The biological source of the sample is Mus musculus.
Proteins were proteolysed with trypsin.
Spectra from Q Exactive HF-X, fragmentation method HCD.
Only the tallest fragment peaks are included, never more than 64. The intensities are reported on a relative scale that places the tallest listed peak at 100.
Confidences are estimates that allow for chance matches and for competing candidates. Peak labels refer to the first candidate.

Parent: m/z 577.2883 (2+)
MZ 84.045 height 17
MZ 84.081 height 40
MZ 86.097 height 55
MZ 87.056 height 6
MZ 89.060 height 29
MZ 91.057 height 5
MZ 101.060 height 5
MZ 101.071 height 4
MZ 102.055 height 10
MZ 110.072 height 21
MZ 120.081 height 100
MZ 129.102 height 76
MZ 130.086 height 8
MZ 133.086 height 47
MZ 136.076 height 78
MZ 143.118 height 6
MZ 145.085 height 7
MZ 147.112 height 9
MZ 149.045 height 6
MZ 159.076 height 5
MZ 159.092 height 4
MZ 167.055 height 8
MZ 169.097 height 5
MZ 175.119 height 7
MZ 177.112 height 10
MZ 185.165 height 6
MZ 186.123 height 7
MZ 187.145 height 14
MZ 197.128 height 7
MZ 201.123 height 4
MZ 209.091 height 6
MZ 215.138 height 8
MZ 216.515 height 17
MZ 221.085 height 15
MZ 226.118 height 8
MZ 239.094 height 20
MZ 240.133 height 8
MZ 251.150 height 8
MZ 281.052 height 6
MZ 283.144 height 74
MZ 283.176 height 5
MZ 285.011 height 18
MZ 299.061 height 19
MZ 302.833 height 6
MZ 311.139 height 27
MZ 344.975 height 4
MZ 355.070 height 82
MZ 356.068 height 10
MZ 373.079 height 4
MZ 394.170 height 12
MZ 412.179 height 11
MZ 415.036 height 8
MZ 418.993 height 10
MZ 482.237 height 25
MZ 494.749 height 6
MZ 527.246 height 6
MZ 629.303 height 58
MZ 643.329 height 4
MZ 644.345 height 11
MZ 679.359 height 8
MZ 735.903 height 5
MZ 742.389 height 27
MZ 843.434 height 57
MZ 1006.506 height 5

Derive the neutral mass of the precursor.
By the relation M = (m/z − 1.00728) × 2, M is 1152.562 Da.

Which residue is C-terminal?
That is tyrosine (Y).

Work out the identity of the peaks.
482.237: y4; 629.303: y5 +F; 742.389: y6 +L; 843.434: y7 +T; 1006.506: y8 +Y; 311.139: b2 +FY; 494.749: y8-H2O++; 283.144: a2; 187.145: TL-CO internal; 197.128: TL-H2O internal; 215.138: TL internal; 86.097: Imm-L/I; 120.081: Imm-F; 136.076: Imm-Y

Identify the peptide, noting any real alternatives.
FYTLFGRSY
Conf.: high

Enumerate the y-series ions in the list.
y4, y5, y6, y7 and y8.

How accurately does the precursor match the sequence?
Theoretical m/z = 577.2875, thus error = +1.4 ppm.

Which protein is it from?
Bifunctional glutamate/proline--tRNA ligase (Eprs1, Q8CGC7), residues 1504 to 1512.

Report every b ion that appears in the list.
b2.